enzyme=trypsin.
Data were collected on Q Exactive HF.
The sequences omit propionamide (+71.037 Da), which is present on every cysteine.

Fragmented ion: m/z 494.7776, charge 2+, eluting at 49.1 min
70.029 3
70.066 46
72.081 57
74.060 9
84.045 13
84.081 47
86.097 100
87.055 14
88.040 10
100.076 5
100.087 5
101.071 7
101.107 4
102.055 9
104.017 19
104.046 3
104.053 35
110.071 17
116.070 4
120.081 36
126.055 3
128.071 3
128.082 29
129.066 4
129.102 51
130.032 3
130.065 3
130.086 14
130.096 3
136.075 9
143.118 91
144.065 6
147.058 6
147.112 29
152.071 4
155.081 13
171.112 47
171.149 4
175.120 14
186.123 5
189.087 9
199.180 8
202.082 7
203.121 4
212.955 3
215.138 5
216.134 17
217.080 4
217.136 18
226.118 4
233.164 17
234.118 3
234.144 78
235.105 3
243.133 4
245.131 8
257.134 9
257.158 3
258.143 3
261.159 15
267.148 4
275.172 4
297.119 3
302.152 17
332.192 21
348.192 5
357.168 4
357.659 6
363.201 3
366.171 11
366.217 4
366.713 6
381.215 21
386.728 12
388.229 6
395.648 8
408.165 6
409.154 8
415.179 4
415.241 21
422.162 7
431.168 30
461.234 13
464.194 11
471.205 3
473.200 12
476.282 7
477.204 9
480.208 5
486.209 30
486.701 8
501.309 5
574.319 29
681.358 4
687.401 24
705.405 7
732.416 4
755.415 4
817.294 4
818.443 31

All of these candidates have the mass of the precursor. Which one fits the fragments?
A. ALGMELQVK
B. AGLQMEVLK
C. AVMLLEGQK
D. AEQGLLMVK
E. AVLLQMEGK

The answer is C. Totals of matched b and y ions: 1 for A, 2 for B, 10 for C, 1 for D and 3 for E.

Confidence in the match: almost certain, 99%
Fragment annotation: Imm-V = 72.081; Imm-E-H2O = 84.045; Imm-K-NH3 = 84.081; Imm-L/I = 86.097; Imm-Q = 101.071; Imm-K = 101.107; Imm-E = 102.055; Imm-M = 104.053; y1-H2O = 129.102; y1-NH3 = 130.086; a2 = 143.118; y1 = 147.112; b2 = 171.112; y2-H2O = 257.158; y2-NH3 = 258.143; y2 = 275.172; b3 = 302.152; y3 = 332.192; b4 = 415.241; y4 = 461.234; y5 = 574.319; y6 = 687.401; y7 = 818.443